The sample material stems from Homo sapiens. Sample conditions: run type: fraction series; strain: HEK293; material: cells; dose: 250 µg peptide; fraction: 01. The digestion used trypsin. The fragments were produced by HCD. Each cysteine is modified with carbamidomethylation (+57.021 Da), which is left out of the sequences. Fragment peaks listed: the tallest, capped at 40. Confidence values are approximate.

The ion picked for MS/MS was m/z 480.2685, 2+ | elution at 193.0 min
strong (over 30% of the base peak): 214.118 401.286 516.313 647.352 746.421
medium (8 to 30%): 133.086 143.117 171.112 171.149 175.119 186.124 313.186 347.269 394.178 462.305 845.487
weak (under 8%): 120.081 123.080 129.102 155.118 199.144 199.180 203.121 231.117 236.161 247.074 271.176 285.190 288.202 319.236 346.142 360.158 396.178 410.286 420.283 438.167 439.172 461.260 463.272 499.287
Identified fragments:
| m/z | ion |
|---|---|
| 171.149 | int(VV-CO) |
| 175.119 | y1 |
| 186.124 | a2 |
| 199.144 | int(VV) |
| 203.121 | int(VM-CO) |
| 214.118 | b2 |
| 231.117 | int(VM) |
| 247.074 | int(MD) |
| 271.176 | y2-NH3 |
| 285.190 | a3 |
| 288.202 | y2 |
| 313.186 | b3 |
| 346.142 | int(VMD) |
| 360.158 | int(MDL) |
| 401.286 | y3 |
| 499.287 | y4-NH3 |
| 516.313 | y4 |
| 647.352 | y5 |
| 746.421 | y6 |
| 845.487 | y7 |
Top candidate: [Carbamyl]-AVVMDLLR
Confidence in the match: 0.99
Alternatives: none
Precursor error: -4.7 ppm | Cleavages seen: 7 of 7 | Protein: Acetyl-CoA carboxylase 1 (ACACA, Q13085) | Location: 985-992 | Protein's organism: Homo sapiens